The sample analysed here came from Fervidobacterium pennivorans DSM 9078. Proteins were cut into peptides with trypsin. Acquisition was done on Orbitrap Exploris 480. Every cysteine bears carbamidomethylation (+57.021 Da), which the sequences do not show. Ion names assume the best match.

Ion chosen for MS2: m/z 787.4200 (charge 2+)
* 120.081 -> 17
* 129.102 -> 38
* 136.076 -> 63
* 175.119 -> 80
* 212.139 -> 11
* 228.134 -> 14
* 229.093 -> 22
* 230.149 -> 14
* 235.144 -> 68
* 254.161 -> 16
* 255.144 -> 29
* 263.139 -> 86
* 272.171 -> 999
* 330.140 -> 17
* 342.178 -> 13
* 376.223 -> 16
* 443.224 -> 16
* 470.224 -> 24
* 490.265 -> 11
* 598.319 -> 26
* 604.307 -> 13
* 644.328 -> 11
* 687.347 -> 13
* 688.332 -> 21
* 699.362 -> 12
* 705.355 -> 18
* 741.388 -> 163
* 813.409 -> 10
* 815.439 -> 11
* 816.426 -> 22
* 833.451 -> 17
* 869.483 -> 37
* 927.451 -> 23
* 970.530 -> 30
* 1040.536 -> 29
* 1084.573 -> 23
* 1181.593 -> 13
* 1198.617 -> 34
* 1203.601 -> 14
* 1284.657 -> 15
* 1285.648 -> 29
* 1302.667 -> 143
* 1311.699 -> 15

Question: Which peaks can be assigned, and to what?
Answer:
- 175.12: y1 +R
- 272.17: y2 +P
- 741.39: y7
- 869.48: y8 +K
- 970.53: y9 +T
- 1084.57: y10 +N
- 1198.62: y11 +N
- 1311.70: y12 +L
- 263.14: b2 +VY
- 376.22: b3 +L
- 490.27: b4 +N
- 604.31: b5 +N
- 705.36: b6 +T
- 833.45: b7 +K
- 1302.67: b12
- 254.16: y2-H2O
- 255.14: y2-NH3
- 1181.59: y11-NH3
- 687.35: b6-H2O
- 688.33: b6-NH3
- 815.44: b7-H2O
- 816.43: b7-NH3
- 1284.66: b12-H2O
- 1285.65: b12-NH3
- 235.14: a2
- 212.14: int(TK-H2O)
- 228.13: int(LN)
- 229.09: int(NN)
- 230.15: int(TK)
- 330.14: int(NNT)
- 342.18: int(LNN)
- 443.22: int(LNNT)
- 470.22: int(PGLSD)
- 136.08: Y immonium

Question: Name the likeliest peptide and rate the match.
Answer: VYLNNTKPGLSDPR
ID confidence: 0.99